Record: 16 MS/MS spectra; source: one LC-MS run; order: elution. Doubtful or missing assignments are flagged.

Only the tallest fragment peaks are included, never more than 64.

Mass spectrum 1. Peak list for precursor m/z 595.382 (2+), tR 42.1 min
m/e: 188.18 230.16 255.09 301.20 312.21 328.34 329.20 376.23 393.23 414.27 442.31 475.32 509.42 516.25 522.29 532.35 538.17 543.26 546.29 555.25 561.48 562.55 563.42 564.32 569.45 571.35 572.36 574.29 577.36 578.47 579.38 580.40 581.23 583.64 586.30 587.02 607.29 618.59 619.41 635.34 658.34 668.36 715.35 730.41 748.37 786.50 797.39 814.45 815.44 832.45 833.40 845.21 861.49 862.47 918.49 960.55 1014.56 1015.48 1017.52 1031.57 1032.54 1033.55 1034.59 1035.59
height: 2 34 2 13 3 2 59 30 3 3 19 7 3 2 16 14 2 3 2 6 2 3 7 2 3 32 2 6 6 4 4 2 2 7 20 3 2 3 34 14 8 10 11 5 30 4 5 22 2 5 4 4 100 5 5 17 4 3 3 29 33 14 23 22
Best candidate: [+229.1629]-VIESGVK[+229.1629] - secure, 99%
Species: Homo sapiens
Explained peaks: {"a1": 301.20, "b1": 329.20, "y1": 376.23, "a2": 414.27, "b2": 442.31, "y2": 475.32, "y3": 532.35, "a3": 543.26, "b3": 571.35, "b3+i": 572.36, "p-18(2+)": 586.30, "y4": 619.41, "b4": 658.34, "b5": 715.35, "y5-18": 730.41, "y5": 748.37, "a6": 786.50, "b6": 814.45, "b6+i": 815.44, "y6": 861.49, "y6+i": 862.47}

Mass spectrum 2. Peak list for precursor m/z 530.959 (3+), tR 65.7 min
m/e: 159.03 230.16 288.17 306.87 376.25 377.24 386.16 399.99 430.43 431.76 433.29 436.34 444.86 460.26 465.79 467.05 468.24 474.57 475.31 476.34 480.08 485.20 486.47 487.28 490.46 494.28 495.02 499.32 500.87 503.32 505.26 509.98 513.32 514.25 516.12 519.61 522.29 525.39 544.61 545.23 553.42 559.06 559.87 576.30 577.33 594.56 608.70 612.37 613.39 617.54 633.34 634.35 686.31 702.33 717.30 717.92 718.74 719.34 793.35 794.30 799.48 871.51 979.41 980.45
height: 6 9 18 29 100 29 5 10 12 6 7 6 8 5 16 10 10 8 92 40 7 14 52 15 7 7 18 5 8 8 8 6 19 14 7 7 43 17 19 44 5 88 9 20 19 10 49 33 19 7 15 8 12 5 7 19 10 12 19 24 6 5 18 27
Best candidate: [+229.1629]-QQFC[+57.0215]WHVK[+229.1629] - secure, 99%
Species: Homo sapiens
Explained peaks: {"imm(W)": 159.03, "y3(2+)": 306.87, "y1": 376.25, "y1+i": 377.24, "y4(2+)": 399.99, "b2-18": 468.24, "y2": 475.31, "y2+i": 476.34, "b5(2+)": 490.46, "y6(2+)": 553.42, "b6(2+)": 559.06, "b7(2+)": 608.70, "y3": 612.37, "y7(2+)": 617.54, "b3": 633.34, "b4": 793.35, "b5": 979.41}

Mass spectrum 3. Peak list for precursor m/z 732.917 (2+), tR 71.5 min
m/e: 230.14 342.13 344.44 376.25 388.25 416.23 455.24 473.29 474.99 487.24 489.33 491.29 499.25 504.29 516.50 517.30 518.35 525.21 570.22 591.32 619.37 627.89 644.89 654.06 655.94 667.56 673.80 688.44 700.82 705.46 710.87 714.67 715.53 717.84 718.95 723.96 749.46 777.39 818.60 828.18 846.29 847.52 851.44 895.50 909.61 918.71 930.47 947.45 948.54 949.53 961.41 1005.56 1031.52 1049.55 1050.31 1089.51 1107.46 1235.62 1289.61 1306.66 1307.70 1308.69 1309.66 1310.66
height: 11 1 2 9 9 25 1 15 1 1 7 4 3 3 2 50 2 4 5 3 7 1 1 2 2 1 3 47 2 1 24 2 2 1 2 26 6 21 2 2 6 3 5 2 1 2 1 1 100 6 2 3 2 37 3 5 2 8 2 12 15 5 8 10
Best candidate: [+229.1629]-WTPYPSQK[+229.1629] - secure, 99%
Species: Homo sapiens
Explained peaks: {"y1": 376.25, "a1": 388.25, "b1": 416.23, "a2": 489.33, "b2-18": 499.25, "y2": 504.29, "b2": 517.30, "b2+i": 518.35, "y7(2+)": 525.21, "y3": 591.32, "y4": 688.44, "p-18(2+)": 723.96, "a4": 749.46, "b4": 777.39, "y5": 851.44, "y6": 948.54, "y6+i": 949.53, "y7": 1049.55, "b7": 1089.51}

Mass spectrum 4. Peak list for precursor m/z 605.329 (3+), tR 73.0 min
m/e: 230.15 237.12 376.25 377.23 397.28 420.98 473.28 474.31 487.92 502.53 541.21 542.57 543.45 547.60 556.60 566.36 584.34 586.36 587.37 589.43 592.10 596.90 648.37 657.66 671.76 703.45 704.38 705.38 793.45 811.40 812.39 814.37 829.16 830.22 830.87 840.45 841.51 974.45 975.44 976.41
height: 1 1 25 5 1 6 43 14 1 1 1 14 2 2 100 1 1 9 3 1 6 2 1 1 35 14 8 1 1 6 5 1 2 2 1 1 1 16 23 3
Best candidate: [+229.1629]-YAPSYYHVMPK[+229.1629] - secure, 99%
Species: Homo sapiens
Explained peaks: {"y1": 376.25, "y1+i": 377.23, "y5(2+)": 420.98, "y2": 473.28, "y2+i": 474.31, "b7(2+)": 556.60, "y3-18": 586.36, "b8-18(2+)": 596.90, "b9(2+)": 671.76, "y4": 703.45, "y4+i": 704.38, "b5": 811.40, "y5": 840.45, "b6": 974.45}

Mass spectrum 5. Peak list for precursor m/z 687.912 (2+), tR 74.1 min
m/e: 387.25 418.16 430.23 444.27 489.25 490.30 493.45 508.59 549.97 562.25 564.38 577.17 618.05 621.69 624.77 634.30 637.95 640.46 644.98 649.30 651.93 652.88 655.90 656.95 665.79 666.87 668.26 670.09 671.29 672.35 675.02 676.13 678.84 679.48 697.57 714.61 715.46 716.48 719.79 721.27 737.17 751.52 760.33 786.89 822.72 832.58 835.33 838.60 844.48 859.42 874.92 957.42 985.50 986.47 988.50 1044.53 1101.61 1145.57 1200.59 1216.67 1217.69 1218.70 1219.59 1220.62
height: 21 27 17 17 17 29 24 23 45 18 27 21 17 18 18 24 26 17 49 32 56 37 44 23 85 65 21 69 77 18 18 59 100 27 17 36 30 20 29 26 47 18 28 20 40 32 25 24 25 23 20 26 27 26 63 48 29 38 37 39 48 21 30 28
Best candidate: [+229.1629]-TSLTQVEIVR - secure, 99%
Species: Homo sapiens
Explained peaks: {"y3": 387.25, "b2": 418.16, "p-18(2+)": 678.84, "b5": 760.33, "y7": 844.48, "b6": 859.42, "y8": 957.42, "b7": 988.50, "y9": 1044.53, "b8": 1101.61, "b9": 1200.59}

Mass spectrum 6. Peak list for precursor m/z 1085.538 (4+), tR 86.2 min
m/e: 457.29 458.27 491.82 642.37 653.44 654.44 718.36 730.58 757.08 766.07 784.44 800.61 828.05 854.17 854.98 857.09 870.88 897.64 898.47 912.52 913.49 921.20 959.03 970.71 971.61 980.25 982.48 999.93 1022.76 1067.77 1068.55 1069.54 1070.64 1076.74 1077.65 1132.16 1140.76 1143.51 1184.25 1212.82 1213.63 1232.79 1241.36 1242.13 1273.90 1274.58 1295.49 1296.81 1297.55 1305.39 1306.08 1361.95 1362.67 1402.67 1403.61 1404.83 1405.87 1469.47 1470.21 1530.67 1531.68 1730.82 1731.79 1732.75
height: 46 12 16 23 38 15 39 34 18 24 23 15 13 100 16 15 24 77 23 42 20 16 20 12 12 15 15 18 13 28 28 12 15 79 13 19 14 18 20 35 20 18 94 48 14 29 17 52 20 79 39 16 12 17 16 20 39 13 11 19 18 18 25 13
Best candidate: [+229.1629]-QVPVMQGTGM[+15.9949]QGASIQGGSQPGGFSPGQNQVTPQDHEK[+229.1629] - uncertain, 60%; else [+229.1629]-QVPVM[+15.9949]QGTGMQGASIQGGSQPGGFSPGQNQVTPQDHEK[+229.1629] - uncertain, 40%
Positional isomers that this scan does not fully resolve.
Species: Homo sapiens
Explained peaks, taking the likeliest candidate: {"b2": 457.29, "b2+i": 458.27, "y6(2+)": 491.82, "y3": 642.37, "b4": 653.44, "b4+i": 654.44, "b12(2+)": 730.58, "b13(2+)": 766.07, "b5": 784.44, "y22(3+)": 828.05, "y13(2+)": 854.17, "y14(2+)": 897.64, "b6": 912.52, "b6+i": 913.49, "y6": 982.48, "y28(3+)": 1022.76, "b8": 1070.64, "y18(2+)": 1076.74, "y19(2+)": 1140.76, "y32(3+) or b21(2+)": 1143.51, "y20(2+)": 1184.25, "y21(2+)": 1212.82, "y22(2+)": 1241.36, "b24(2+)": 1273.90, "b10": 1274.58, "y23(2+)": 1305.39, "y24(2+)": 1361.95, "b11": 1402.67, "b11+i": 1403.61, "y27(2+)": 1469.47, "b13": 1530.67, "b13+i": 1531.68, "b15": 1730.82}

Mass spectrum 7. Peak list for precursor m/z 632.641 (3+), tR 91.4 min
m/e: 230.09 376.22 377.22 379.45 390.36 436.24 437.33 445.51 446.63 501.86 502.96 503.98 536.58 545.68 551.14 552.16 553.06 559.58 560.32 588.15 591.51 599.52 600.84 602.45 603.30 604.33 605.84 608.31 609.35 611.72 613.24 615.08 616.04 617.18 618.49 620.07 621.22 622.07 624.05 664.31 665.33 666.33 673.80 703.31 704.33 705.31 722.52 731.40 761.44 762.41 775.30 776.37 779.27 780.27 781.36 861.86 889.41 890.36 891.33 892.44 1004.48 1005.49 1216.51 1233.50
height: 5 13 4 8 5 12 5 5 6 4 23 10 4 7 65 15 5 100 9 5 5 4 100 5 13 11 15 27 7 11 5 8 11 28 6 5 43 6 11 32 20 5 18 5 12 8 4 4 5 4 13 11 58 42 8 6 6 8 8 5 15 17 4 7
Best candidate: [+229.1629]-EMLTADNLDIDNM[+15.9949]R - secure, 99%
Species: Homo sapiens
Explained peaks: {"y3": 436.24, "y3+i": 437.33, "y7(2+)": 446.63, "b7(2+)": 502.96, "y4": 551.14, "y4+i": 552.16, "b8(2+)": 559.58, "b3": 603.30, "b9(2+)": 617.18, "y5": 664.31, "b10(2+)": 673.80, "b4": 704.33, "b5": 775.30, "y6": 779.27, "b6": 890.36, "b7": 1004.48}

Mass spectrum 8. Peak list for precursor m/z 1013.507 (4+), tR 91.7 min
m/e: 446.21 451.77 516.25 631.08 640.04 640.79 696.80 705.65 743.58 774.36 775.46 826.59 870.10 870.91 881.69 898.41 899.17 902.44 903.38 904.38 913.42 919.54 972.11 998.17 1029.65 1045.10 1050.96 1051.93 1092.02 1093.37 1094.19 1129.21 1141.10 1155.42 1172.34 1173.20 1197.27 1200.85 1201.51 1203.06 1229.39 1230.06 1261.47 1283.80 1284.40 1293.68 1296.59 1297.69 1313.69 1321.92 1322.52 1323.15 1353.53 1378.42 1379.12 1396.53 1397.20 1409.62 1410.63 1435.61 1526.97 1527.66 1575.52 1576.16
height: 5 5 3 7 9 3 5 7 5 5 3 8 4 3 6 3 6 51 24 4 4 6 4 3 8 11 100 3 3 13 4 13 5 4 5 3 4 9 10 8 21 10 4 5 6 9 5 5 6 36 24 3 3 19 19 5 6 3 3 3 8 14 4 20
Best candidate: [+229.1629]-SQASGNQPPSILGQGGSAQNM[+15.9949]GPRPGAPSQGLFGQPSSR - probable, 90%
Species: Homo sapiens
Explained peaks: {"b3": 516.25, "b6": 774.36, "b6+i": 775.46, "b15(2+)": 826.59, "y17(2+)": 870.10, "b7": 902.44, "b7+i": 903.38, "y19(2+)": 972.11, "b19(2+)": 998.17, "y32(3+)": 1050.96, "y21(2+) or y33(3+)": 1093.37, "y23(2+)": 1172.34, "y24(2+)": 1200.85, "y37(3+)": 1203.06, "y25(2+)": 1229.39, "b24(2+)": 1283.80, "b11": 1296.59, "b11+i": 1297.69, "y13-18": 1313.69, "y27(2+)": 1321.92, "y28(2+)": 1378.42, "b12": 1409.62, "y31(2+)": 1526.97, "y32(2+)": 1575.52}

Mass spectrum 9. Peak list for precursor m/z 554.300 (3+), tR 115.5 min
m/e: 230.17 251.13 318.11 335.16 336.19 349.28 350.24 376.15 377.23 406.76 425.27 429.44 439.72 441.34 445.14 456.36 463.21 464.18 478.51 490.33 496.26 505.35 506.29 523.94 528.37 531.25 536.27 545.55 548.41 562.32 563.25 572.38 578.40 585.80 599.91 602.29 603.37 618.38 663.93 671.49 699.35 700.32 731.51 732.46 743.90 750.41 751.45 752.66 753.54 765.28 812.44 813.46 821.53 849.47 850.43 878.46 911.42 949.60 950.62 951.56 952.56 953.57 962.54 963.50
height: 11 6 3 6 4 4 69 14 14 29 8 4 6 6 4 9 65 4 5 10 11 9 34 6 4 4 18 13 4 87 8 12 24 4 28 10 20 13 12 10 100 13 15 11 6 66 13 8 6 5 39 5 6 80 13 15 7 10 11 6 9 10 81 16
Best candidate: [+229.1629]-FEPFVLHVQC[+57.0215]R - secure, 99%
Species: Homo sapiens
Explained peaks: {"y2-17": 318.11, "y2": 335.16, "a1": 349.28, "y5(2+)": 350.24, "y6(2+)": 406.76, "b5(2+)": 425.27, "y3-18": 445.14, "y7(2+)": 456.36, "y3": 463.21, "y3+i": 464.18, "b2": 506.29, "y4": 562.32, "y4+i": 563.25, "y9(2+)": 578.40, "b8(2+)": 599.91, "b3": 603.37, "b9(2+)": 663.93, "y5": 699.35, "y5+i": 700.32, "b10(2+)": 743.90, "b4": 750.41, "b4+i": 751.45, "y6": 812.44, "y6+i": 813.46, "b5": 849.47, "b5+i": 850.43, "y7": 911.42, "b6": 962.54, "b6+i": 963.50}

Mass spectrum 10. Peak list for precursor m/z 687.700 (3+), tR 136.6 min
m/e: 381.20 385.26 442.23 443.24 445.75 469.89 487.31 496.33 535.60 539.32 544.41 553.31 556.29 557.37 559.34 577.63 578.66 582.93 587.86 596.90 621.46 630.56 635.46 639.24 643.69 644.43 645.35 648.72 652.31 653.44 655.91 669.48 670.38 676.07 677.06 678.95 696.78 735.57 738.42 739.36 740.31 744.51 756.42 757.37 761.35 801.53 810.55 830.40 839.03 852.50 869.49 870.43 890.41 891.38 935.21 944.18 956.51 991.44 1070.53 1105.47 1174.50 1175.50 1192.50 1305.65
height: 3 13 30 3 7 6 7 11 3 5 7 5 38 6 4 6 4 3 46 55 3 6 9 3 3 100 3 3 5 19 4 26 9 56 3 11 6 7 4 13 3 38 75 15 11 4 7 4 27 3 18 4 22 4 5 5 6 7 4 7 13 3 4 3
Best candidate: [+229.1629]-LDTMAETNSISLNGPLR - secure, 99%
Species: Homo sapiens
Explained peaks: {"y3": 385.26, "y4": 442.23, "y4+i": 443.24, "b7(2+)": 496.33, "b8(2+)": 553.31, "y5": 556.29, "y5+i": 557.37, "b3": 559.34, "b9-18(2+)": 587.86, "b9(2+)": 596.90, "b10-18(2+)": 644.43, "y6-17": 652.31, "b10(2+)": 653.44, "y6": 669.48, "y6+i": 670.38, "b11(2+)": 696.78, "y7-18": 738.42, "y7-17": 739.36, "y7-17+i": 740.31, "b12-18(2+)": 744.51, "y7": 756.42, "y7+i": 757.37, "b5": 761.35, "b13(2+)": 810.55, "b14(2+)": 839.03, "y8-17": 852.50, "y8": 869.49, "y8+i": 870.43, "b6": 890.41, "b6+i": 891.38, "y9": 956.51, "b7": 991.44, "y10": 1070.53, "b8": 1105.47, "b9-18": 1174.50, "b9": 1192.50, "b10": 1305.65}

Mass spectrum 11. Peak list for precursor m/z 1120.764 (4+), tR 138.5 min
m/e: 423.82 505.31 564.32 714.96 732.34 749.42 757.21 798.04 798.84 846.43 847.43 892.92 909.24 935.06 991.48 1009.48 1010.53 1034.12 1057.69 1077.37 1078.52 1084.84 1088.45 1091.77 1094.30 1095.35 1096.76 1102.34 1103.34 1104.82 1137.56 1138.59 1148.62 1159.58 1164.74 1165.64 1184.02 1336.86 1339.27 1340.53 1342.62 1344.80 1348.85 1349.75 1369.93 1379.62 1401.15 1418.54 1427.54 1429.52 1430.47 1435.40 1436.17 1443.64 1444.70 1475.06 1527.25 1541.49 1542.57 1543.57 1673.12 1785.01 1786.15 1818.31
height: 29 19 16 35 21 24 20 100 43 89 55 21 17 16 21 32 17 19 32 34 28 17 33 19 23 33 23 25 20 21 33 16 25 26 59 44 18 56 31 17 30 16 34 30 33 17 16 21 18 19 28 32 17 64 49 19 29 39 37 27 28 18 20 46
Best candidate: [+229.1629]-SSDM[+15.9949]DQQEDM[+15.9949]ISGVENSNVSENDIPFNVQYPGQTSK[+229.1629] - probable, 90%
Species: Homo sapiens
Explained peaks: {"y6(2+)": 423.82, "y7(2+)": 505.31, "y3": 564.32, "b10(2+)": 714.96, "y5-17": 732.34, "y5": 749.42, "y12(2+)": 798.04, "y6": 846.43, "y6+i": 847.43, "b14(2+)": 892.92, "b6": 909.24, "y7-18": 991.48, "y7": 1009.48, "y7+i": 1010.53, "y8": 1137.56, "y8+i": 1138.59, "b19(2+)": 1164.74, "y19(2+)": 1184.02, "y22(2+)": 1348.85, "b24(2+)": 1443.64, "y26(2+)": 1527.25, "b11": 1541.49, "b11+i": 1542.57}

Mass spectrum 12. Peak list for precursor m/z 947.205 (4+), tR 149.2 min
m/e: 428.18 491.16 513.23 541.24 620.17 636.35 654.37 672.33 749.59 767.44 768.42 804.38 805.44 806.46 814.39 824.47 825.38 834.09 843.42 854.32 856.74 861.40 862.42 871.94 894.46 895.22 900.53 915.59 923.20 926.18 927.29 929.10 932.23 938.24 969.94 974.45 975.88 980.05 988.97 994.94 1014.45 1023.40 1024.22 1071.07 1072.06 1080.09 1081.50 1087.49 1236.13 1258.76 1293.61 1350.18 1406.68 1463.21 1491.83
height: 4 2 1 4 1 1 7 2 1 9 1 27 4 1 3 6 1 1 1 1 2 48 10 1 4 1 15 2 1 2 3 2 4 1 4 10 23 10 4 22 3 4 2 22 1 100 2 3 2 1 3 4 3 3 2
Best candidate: [+229.1629]-ENTDSLELSC[+57.0215]LNHSESLPSQDLLLGPSESNDR - secure, 99%
Species: Homo sapiens
Explained peaks: {"b4-17": 672.33, "y7": 804.38, "y7+i": 805.44, "y15(2+)": 814.39, "y8": 861.40, "y8+i": 862.42, "y9": 974.45, "b15(2+)": 980.05, "b16(2+)": 1023.40, "b17-18(2+)": 1071.07, "b17(2+)": 1080.09, "y10": 1087.49, "b20(2+)": 1236.13, "b21(2+)": 1293.61, "b22(2+)": 1350.18, "b23(2+)": 1406.68, "b24(2+)": 1463.21}

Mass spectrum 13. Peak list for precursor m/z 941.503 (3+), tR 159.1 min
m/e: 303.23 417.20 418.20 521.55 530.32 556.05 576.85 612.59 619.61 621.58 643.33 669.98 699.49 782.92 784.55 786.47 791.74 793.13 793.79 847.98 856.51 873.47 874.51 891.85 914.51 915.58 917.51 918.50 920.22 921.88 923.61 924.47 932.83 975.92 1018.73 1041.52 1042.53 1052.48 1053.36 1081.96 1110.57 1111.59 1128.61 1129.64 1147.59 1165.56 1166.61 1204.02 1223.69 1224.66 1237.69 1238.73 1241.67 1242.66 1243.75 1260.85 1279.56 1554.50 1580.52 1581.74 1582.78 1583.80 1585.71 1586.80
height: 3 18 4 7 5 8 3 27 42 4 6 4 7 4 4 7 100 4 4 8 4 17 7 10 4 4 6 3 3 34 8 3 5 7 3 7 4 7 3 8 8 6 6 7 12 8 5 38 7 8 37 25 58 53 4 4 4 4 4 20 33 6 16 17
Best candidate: [+229.1629]-VQLSESPASLPSC[+57.0215]PPVETALINQR - probable, 90%
Species: Homo sapiens
Explained peaks: {"y2": 303.23, "y3": 417.20, "y3+i": 418.20, "y4": 530.32, "y11(2+)": 619.61, "y5": 643.33, "y12(2+)": 699.49, "b13-18(2+)": 784.55, "b5": 786.47, "y14(2+)": 791.74, "y15(2+)": 847.98, "b6-17": 856.51, "b6": 873.47, "b6+i": 874.51, "y16(2+)": 891.85, "b8": 1041.52, "b8+i": 1042.53, "b9-18": 1110.57, "b9": 1128.61, "b20(2+)": 1147.59, "b21(2+)": 1204.02, "b10-18": 1223.69, "b10-17": 1224.66, "y11": 1237.69, "y11+i": 1238.73, "b10": 1241.67, "b10+i": 1242.66, "b22(2+)": 1260.85, "y14": 1581.74, "b13": 1585.71, "b13+i": 1586.80}

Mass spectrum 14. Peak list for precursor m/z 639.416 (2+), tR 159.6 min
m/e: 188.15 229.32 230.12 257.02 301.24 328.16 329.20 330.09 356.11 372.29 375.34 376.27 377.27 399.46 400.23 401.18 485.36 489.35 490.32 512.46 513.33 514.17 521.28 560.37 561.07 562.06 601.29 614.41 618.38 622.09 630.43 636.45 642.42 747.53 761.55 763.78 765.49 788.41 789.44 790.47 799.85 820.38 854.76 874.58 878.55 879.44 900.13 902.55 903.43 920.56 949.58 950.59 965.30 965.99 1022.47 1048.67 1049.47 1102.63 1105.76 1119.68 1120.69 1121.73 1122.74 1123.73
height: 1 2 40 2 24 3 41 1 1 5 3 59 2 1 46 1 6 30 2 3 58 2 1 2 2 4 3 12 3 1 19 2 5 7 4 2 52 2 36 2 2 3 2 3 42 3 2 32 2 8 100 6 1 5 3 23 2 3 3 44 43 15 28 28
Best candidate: [+229.1629]-VALEFLK[+229.1629] - secure, 99%
Species: Homo sapiens
Explained peaks: {"a1": 301.24, "b1": 329.20, "a2": 372.29, "y1": 376.27, "y1+i": 377.27, "b2": 400.23, "b2+i": 401.18, "a3": 485.36, "y2": 489.35, "y2+i": 490.32, "b3": 513.33, "b3+i": 514.17, "a4": 614.41, "y3-18": 618.38, "p-18(2+)": 630.43, "y3": 636.45, "b4": 642.42, "y4-18": 747.53, "a5": 761.55, "y4": 765.49, "b5": 789.44, "b5+i": 790.47, "a6": 874.58, "y5": 878.55, "y5+i": 879.44, "b6": 902.55, "b6+i": 903.43, "y6": 949.58, "y6+i": 950.59}

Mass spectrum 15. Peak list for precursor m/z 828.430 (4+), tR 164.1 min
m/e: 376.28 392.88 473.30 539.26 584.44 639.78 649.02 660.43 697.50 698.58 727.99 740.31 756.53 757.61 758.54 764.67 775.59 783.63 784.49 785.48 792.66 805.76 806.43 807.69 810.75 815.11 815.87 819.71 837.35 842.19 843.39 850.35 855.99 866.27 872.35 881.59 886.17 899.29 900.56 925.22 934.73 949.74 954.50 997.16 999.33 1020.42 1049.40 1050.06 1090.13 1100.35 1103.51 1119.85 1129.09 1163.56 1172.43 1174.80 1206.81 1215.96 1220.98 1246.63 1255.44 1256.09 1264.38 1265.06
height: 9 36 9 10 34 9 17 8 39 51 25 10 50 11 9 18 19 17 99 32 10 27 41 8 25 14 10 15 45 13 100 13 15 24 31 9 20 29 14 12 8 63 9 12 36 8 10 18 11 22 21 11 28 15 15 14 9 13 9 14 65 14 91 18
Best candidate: [+229.1629]-LLQISPSSGTTVTSVVGFSC[+57.0215]DGM[+15.9949]RPEAIR - secure, 99%
Species: Homo sapiens
Explained peaks: {"y8(2+)": 473.30, "b3": 584.44, "b4": 697.50, "y13(2+) or a5": 756.53, "b5": 784.49, "b5+i": 785.48, "b14-18(2+)": 792.66, "y14(2+)": 805.76, "b15-18(2+)": 842.19, "y24(3+)": 843.39, "y25(3+)": 872.35, "b6": 881.59, "y16(2+)": 899.29, "b16(2+)": 900.56, "y17(2+)": 949.74, "y18(2+)": 999.33, "y19(2+)": 1049.40, "y20(2+)": 1100.35, "y22(2+)": 1172.43, "b21-18(2+)": 1174.80, "y23(2+)": 1215.96, "y24(2+)": 1264.38}

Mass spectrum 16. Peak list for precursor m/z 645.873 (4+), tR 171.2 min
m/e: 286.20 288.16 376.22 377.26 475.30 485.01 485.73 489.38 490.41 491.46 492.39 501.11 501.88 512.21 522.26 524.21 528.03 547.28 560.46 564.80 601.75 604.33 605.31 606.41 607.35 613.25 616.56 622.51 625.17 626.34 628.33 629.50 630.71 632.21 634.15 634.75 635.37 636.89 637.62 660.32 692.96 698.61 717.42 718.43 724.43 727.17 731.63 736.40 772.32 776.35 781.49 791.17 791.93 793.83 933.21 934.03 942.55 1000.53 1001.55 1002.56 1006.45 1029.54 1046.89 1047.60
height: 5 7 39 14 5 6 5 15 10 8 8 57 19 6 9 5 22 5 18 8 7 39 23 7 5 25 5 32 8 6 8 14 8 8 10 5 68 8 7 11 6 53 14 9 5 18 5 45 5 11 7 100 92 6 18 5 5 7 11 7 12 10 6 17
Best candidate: [+229.1629]-HRPSLLLENYQPWLDLK[+229.1629] - secure, 99%
Species: Homo sapiens
Explained peaks: {"y1": 376.22, "y1+i": 377.26, "y2": 489.38, "y6(2+)": 501.11, "y7(2+)": 564.80, "y3": 604.33, "y4": 717.42, "b10(2+)": 727.17, "b11(2+)": 791.17, "y6": 1000.53, "y15(2+)": 1029.54}

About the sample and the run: Sample organism: Homo sapiens. Conditions of this sample: run type: fraction series; strain: Jurkat; material: cells; health: T-cell acute lymphoblastic leukemia cell line; time: 4 hours; tmt channels: vehicle (DMSO) x3, ALV1 1 µM, ALV2 1 µM; fraction: 1. Proteolysis was carried out with trypsin. Fragmentation was carried out by CID, with Orbitrap Fusion Lumos as the instrument. The fragment scans are low resolution (about ±0.5 m/z).